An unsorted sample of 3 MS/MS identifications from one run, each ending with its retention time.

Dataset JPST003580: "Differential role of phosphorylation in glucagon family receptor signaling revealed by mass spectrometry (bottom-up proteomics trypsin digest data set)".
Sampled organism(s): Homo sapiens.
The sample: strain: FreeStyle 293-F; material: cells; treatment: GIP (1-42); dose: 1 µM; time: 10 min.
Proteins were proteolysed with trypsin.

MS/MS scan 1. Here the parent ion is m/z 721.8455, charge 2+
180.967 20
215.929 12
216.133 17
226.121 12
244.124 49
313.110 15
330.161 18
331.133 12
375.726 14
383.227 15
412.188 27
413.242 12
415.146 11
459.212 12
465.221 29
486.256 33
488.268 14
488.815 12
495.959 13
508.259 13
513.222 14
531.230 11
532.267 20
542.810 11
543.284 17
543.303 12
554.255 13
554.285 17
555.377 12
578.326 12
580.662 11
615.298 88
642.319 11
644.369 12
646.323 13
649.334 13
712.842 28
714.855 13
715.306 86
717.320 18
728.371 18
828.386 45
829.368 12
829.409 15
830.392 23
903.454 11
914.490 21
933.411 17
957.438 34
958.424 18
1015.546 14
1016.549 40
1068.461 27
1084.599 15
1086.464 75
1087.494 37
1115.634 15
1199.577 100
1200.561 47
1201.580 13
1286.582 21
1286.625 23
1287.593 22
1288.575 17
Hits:
1. (+57.02)-VSLEEIYSGC(+57.02)TK (prob. 90%)
Fragment matches: [(216.133, "a2"), (226.121, "b2-H2O"), (465.221, "y4"), (486.256, "b4"), (615.298, "b5"), (712.842, "prec-H2O(2+)"), (715.306, "y6"), (728.371, "b6"), (828.386, "y7"), (957.438, "y8"), (1068.461, "y9-H2O"), (1086.464, "y9"), (1199.577, "y10"), (1286.582, "y11"), (1287.593, "y11 M+1")]
Recorded at 45.5 min

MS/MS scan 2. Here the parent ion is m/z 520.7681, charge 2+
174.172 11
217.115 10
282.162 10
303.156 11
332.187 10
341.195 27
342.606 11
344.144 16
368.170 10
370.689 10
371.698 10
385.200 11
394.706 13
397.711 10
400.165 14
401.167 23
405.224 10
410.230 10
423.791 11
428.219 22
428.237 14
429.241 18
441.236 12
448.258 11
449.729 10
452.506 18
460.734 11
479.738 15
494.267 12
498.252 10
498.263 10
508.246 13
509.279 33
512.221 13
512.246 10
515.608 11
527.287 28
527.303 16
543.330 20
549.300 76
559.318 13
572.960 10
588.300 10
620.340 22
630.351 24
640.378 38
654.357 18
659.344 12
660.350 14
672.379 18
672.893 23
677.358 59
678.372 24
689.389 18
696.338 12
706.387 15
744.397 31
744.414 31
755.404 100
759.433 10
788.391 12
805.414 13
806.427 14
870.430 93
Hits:
1. (+57.02)-IDDIVSGHK (prob. 90%)
Fragment matches: [(341.195, "y3"), (344.144, "int DDI"), (401.167, "b3"), (428.219, "y4"), (509.279, "y5-H2O"), (527.287, "y5"), (640.378, "y6"), (755.404, "y7"), (870.430, "y8")]
Recorded at 22.0 min

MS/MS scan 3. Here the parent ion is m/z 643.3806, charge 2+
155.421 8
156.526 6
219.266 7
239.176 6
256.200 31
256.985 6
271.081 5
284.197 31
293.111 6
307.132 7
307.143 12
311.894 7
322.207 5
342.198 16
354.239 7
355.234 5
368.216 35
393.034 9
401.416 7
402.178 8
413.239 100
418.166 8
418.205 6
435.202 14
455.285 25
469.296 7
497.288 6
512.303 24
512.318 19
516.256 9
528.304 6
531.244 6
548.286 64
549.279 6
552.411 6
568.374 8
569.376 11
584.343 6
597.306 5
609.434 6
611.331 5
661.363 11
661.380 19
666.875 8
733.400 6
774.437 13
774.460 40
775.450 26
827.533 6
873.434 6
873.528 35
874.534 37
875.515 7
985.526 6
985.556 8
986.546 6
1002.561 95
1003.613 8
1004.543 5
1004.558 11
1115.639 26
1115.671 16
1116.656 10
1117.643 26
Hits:
1. (+57.02)-LLEVIILQC(+57.02)K (prob. 90%)
Fragment matches: [(256.200, "a2"), (284.197, "b2"), (307.143, "y2"), (355.234, "int ILQ"), (402.178, "int LQC(+57.02)"), (413.239, "b3"), (435.202, "y3"), (455.285, "int LEVI"), (512.303, "b4"), (548.286, "y4"), (661.363, "y5"), (774.460, "y6"), (873.528, "y7"), (874.534, "y7 M+1"), (985.526, "y8-NH3"), (1002.561, "y8"), (1115.639, "y9")]
Recorded at 59.3 min